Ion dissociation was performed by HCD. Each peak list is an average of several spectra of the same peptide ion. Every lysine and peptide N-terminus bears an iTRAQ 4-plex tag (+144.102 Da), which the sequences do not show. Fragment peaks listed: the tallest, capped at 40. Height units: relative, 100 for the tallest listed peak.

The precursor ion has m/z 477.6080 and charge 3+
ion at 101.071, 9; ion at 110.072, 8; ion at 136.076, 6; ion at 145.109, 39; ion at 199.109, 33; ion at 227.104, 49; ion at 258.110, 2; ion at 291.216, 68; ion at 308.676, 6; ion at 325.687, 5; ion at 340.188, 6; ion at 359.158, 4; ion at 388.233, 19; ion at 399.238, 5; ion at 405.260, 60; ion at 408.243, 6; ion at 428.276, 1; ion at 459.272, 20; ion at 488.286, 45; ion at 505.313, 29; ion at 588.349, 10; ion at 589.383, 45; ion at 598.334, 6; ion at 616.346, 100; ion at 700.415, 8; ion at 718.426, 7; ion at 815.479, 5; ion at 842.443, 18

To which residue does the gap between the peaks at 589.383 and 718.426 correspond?
The gap is 129.043, which matches glutamate (E), residue mass 129.043.

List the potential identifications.
LTEQPELANK, very strong

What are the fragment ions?
101.071 → imm(Q)
145.109 → whole tag
199.109 → int PE-CO
227.104 → int PE
258.110 → int EQ
291.216 → y1
340.188 → int PEL
359.158 → int TEQ
388.233 → y2-NH3
399.238 → y6-H2O++
405.260 → y2
408.243 → y6++
459.272 → y3-NH3
488.286 → b3
588.349 → a4
589.383 → y4
598.334 → b4-H2O
616.346 → b4
700.415 → y5-H2O
718.426 → y5
815.479 → y6
842.443 → b6

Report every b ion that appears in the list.
b3, b4 and b6.